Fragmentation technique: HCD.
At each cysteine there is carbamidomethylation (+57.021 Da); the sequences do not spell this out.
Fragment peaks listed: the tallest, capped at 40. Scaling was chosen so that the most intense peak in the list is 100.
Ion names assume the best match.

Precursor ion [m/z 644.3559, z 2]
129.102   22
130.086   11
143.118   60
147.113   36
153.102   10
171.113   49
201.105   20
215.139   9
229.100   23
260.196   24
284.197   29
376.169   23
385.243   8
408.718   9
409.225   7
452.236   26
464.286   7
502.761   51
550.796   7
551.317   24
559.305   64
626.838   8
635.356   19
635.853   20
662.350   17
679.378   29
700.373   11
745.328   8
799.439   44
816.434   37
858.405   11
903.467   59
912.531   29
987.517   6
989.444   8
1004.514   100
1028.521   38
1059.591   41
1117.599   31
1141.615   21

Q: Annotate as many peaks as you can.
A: y1 at 147.113; y2 at 260.196; y4 at 464.286; y5 at 551.317; y6 at 679.378; y7 at 816.434; y7^2 at 408.718; y8 at 903.467; y8^2 at 452.236; y9 at 1004.514; y9^2 at 502.761; y10 at 1117.599; y10^2 at 559.305; b2 at 171.113; b3 at 284.197; b4 at 385.243; b10 at 1028.521; y1-H2O at 129.102; y1-NH3 at 130.086; y6-NH3 at 662.350; b2-H2O at 153.102; a2 at 143.118; p-H2O^2 at 635.356; internal LT at 215.139; p-H2O^2 M+1 at 635.853

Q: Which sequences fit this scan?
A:
1. GILTSHQSGFLK, 99%

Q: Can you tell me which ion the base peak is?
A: The ion at m/z 1004.514 is y9, corresponding to the last 9 residues (TSHQSGFLK), charge 1+.

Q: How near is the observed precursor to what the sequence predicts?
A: With a calculated m/z of 644.3564, the error comes to -0.8 ppm.

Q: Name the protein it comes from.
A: F-box/LRR-repeat protein 5 (FBXL5, Q9UKA1), residues 409 to 420.

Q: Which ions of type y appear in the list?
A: y1, y2, y4, y5, y6, y7, y8, y9 and y10.